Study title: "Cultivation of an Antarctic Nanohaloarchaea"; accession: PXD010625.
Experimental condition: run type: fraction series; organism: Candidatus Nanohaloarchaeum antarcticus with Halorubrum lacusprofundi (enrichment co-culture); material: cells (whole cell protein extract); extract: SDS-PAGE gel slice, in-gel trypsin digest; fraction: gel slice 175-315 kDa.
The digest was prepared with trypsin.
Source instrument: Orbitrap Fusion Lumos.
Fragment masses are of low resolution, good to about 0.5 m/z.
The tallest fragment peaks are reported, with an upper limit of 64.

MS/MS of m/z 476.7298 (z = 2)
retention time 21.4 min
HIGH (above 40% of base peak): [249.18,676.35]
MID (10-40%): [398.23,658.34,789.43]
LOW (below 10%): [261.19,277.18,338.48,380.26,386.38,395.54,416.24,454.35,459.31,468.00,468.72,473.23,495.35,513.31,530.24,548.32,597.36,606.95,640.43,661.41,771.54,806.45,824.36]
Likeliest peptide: YIYDHGGK
Posterior probability: 0.99
Alternative assignments: n/a
Mods: none | Molecular formula: C44H61N11O13 | Theoretical neutral mass: 951.4450 Da | Mass error: +0.0 ppm | Explained intensity: 83% | Bonds covered: 5 of 7 | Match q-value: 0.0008 | Order taken from the database: G6-K8
Explained peaks:
249.18: a2
261.19: y3
277.18: b2
398.23: y4
513.31: y5
658.34: y6-H2O
676.35: y6
771.54: y7-H2O
789.43: y7